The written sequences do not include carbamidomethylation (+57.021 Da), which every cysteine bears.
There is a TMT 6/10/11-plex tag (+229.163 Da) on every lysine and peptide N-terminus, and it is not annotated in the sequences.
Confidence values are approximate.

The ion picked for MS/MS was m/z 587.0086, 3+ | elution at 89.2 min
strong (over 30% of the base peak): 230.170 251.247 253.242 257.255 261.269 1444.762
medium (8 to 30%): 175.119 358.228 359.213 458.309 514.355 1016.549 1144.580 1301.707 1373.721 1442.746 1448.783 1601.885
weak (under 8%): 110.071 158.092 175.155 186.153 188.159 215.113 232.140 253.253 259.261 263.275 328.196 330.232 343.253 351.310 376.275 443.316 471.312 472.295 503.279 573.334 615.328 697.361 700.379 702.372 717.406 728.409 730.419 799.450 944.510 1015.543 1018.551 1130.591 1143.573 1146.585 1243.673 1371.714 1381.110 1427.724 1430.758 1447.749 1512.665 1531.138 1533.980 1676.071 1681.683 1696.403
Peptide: EINNKEDIIGR (fairly confident, 90%)
Calculated mass: 1758.0041 Da
Error: -0.1 ppm
Share of listed intensity explained: 19%
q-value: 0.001
Neutral mass: 1758.004 Da
Marked peaks: 230.170 (cleaved tag); 458.309 (y4); 175.119 (y1); 359.213 (b1); 1301.707 (b7); 573.334 (y5); 158.092 (y1-NH3); 472.295 (b2); 232.140 (y2); 215.113 (y2-NH3); 700.379 (b4); 328.196 (y3-NH3); 702.372 (y6)

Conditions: Sample organism: Mytilus galloprovincialis. Recorded for this sample: run type: fraction series; material: gills; mixed conditions: control, solvent control (acetone) and TDCPP 10 µg/L at 7 and 28 days; extract: high pH reversed-phase peptide fraction; fraction: fraction 4. The proteins had been digested by trypsin. Run on LTQ Orbitrap Elite.